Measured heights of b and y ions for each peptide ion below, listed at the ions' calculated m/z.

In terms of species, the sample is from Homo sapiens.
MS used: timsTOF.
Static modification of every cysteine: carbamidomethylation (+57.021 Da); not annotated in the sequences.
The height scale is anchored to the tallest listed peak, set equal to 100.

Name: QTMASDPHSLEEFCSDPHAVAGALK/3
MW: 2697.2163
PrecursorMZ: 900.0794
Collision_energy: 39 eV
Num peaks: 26
260.197 72 y_2
388.255 43 y_4
432.259 91 y_9++
459.293 100 y_5
558.361 47 y_6
613.303 30 y_12++
629.398 31 y_7
634.250 71 b_6
766.457 30 y_8
863.510 40 y_9
868.362 33 b_8
915.938 70 y_17++
918.364 71 b_16++
984.468 56 y_18++
1032.994 46 y_19++
1035.420 97 b_18++
1065.569 77 y_11
1090.507 36 y_20++
1120.473 54 b_20++
1134.024 64 y_21++
1169.542 32 y_22++
1220.021 60 b_23++
1235.062 80 y_23++
1276.563 61 b_24++
1285.586 49 y_24++
1501.710 36 y_14

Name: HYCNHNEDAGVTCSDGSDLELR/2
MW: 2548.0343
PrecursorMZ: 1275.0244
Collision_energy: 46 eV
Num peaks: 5
904.437 100 y_8
1198.433 40 b_10
1297.501 76 b_11
1408.637 20 y_13
1479.674 67 y_14

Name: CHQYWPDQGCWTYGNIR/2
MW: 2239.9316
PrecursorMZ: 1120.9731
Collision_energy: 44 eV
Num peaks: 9
298.097 31 b_2
426.155 36 b_3
589.219 100 b_4
775.298 44 b_5
987.378 47 b_7
1115.436 41 b_8
1172.458 37 b_9
1254.568 60 y_10
1466.648 26 y_12

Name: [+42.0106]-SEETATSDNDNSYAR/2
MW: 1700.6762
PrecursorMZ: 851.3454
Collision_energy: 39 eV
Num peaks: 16
259.092 86 b_2
388.135 44 b_3
409.219 100 y_3
489.183 57 b_4
496.251 38 y_4
560.220 33 b_5
610.294 50 y_5
661.268 62 b_6
725.321 62 y_6
748.300 28 b_7
839.364 61 y_7
954.391 35 y_8
1041.423 56 y_9
1142.471 42 y_10
1213.508 43 y_11
1314.556 62 y_12

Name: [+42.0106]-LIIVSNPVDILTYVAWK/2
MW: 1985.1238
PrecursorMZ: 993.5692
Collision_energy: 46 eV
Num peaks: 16
269.186 72 b_2
382.270 100 b_3
404.229 32 y_3
481.338 55 b_4
503.298 74 y_4
568.370 41 b_5
666.361 45 y_5
767.409 86 y_6
880.493 35 y_7
993.562 65 b_9
993.577 48 y_8
1106.646 38 b_10
1108.604 25 y_9
1304.725 41 y_11
1418.768 30 y_12
1505.800 30 y_13

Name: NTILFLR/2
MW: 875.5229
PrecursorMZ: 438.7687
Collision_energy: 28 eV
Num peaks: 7
216.098 17 b_2
288.203 19 y_2
329.182 36 b_3
435.271 23 y_3
548.355 100 y_4
661.440 56 y_5
762.487 22 y_6

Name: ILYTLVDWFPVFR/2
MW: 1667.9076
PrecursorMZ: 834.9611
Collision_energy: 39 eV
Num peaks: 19
227.175 33 b_2
322.187 33 y_2
390.239 12 b_3
421.256 18 y_3
491.286 70 b_4
518.309 100 y_4
604.370 59 b_5
665.377 73 y_5
703.439 27 b_6
818.466 24 b_7
851.456 43 y_6
966.483 78 y_7
1004.545 9 b_8
1065.552 74 y_8
1151.614 23 b_9
1178.636 14 y_9
1279.683 38 y_10
1347.735 13 b_11
1442.747 10 y_11

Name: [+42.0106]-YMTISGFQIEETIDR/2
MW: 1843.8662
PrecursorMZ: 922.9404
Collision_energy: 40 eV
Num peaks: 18
337.122 31 b_2
438.169 100 b_3
504.278 18 y_4
551.253 21 b_4
633.320 17 y_5
638.285 44 b_5
695.307 31 b_6
762.363 42 y_6
842.375 7 b_7
875.447 12 y_7
970.434 15 b_8
1003.505 15 y_8
1083.518 31 b_9
1150.574 15 y_9
1207.595 40 y_10
1294.627 31 y_11
1407.711 15 y_12
1508.759 17 y_13

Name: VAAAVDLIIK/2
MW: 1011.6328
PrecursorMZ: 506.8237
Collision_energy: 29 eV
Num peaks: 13
242.150 6 b_3
260.197 15 y_2
313.187 13 b_4
373.281 41 y_3
412.255 15 b_5
486.365 20 y_4
601.392 78 y_5
640.366 7 b_7
700.460 57 y_6
753.451 9 b_8
771.497 65 y_7
842.535 100 y_8
913.572 41 y_9

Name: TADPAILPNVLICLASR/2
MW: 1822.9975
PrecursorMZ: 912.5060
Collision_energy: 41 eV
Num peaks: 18
262.151 14 y_2
288.119 13 b_3
385.172 12 b_4
446.272 22 y_4
456.209 32 b_5
569.293 37 b_6
606.303 11 y_5
682.377 100 b_7
719.387 14 y_6
779.430 9 b_8
832.471 14 y_7
931.539 19 y_8
992.541 9 b_10
1105.625 6 b_11
1142.635 35 y_10
1255.719 8 y_11
1368.803 6 y_12
1439.840 10 y_13